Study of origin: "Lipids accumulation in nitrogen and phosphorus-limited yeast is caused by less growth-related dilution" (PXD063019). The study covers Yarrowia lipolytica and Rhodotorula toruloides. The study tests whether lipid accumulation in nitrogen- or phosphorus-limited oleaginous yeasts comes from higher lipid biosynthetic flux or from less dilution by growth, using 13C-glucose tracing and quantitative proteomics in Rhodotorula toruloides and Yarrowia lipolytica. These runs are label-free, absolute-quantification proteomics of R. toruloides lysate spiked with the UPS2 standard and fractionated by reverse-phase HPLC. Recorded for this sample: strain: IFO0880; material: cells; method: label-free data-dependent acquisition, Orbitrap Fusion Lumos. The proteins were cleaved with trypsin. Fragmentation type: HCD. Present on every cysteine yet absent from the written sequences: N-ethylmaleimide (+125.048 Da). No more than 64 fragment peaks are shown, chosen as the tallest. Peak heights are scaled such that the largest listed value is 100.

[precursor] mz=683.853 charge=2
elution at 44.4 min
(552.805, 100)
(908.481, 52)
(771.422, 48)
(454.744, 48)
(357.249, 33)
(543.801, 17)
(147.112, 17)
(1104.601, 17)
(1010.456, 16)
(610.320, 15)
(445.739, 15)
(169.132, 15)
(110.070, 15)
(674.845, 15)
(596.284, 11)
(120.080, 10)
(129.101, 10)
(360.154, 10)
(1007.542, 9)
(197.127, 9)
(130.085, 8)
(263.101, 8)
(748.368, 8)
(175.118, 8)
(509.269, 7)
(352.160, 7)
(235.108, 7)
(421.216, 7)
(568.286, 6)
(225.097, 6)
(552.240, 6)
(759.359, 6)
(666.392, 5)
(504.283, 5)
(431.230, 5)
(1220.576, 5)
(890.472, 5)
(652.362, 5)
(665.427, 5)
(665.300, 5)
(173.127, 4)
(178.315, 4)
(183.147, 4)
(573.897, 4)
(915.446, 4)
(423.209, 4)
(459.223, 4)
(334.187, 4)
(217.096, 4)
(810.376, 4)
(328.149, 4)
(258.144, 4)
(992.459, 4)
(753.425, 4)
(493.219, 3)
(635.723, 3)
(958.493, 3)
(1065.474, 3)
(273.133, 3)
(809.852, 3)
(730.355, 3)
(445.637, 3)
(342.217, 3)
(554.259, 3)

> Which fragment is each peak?
147.112 y1 | 357.249 y3 | 771.422 y7 | 908.481 y8 | 454.744 y8^2+ | 1007.542 y9 | 504.283 y9^2+ | 1104.601 y10 | 552.805 y10^2+ | 610.320 y11^2+ | 263.101 b2 | 360.154 b3 | 459.223 b4 | 596.284 b5 | 1010.456 b9 | 554.259 b10^2+ | 129.101 y1-H2O | 130.085 y1-NH3 | 334.187 y6-NH3^2+ | 890.472 y8-H2O | 445.739 y8-H2O^2+ | 543.801 y10-H2O^2+ | 665.300 b6-H2O | 235.108 a2 | 431.230 a4 | 568.286 a5 | 674.845 prec-H2O^2+ | 169.132 internal PV-CO | 197.127 internal PV | 225.097 internal HS | 328.149 internal PTE | 421.216 internal PVHS | 110.070 imm. H | 120.080 imm. F

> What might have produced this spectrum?
FDPVHSPTEPLK 0.99

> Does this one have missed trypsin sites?
No, none.